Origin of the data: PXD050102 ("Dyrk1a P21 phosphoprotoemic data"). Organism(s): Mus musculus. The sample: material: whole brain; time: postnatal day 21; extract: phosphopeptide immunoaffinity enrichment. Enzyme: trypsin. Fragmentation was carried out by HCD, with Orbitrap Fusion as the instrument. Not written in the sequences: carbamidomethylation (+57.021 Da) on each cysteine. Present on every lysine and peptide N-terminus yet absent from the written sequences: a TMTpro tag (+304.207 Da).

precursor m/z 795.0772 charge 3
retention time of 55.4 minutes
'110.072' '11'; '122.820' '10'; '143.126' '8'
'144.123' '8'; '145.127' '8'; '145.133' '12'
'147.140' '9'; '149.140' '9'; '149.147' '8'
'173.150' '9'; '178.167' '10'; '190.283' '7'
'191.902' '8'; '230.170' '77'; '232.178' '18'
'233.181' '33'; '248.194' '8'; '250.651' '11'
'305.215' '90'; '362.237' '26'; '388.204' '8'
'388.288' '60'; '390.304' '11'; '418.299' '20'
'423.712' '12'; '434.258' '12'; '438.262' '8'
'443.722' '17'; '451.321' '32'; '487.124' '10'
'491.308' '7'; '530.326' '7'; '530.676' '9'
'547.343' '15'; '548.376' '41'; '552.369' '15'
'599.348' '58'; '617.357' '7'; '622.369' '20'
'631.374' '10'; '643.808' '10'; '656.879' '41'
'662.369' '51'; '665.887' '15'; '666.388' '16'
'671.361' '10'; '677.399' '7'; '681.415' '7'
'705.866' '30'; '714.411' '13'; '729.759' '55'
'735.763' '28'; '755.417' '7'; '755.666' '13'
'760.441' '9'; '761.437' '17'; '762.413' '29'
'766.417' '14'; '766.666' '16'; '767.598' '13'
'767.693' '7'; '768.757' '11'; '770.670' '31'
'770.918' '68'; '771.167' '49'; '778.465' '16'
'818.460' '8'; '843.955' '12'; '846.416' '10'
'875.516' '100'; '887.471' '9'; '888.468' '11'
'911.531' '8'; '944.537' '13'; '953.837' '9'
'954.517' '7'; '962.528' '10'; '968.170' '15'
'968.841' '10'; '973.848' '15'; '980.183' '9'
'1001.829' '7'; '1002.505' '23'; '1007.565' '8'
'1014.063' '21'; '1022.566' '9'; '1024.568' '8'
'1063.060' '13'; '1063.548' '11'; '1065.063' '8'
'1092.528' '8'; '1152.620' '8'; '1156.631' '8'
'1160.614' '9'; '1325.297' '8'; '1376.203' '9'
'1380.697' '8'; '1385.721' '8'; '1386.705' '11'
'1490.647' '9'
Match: GPAS(+79.97)PKDS(+79.97)PPETK (0.99)
Formula: C80[13C]21H168N18[15N]6O36P2; Theoretical neutral mass: 2382.2055 Da; Precursor error: +1.8 ppm; Share of listed intensity explained: 28%; Backbone bonds with an ion: 9 of 12; Protein's organism: Mus musculus; Residues whose order the peaks leave open: P2-A3, P5-D7
Marked peaks: 451.32 (y1) | 552.37 (y2) | 681.42 (y3) | 778.47 (y4) | 875.52 (y5) | 438.26 (y5(2+)) | 843.96 (y9(2+)) | 362.24 (b1) | 530.33 (b3) | 671.36 (b7(2+)) | 761.44 (y4-17) | 944.54 (y6-98) | 599.35 (b4-98) | 622.37 (b7-98(2+)) | 705.87 (b8-98(2+)) | 762.41 (p-98(3+)) | 305.22 (whole tag)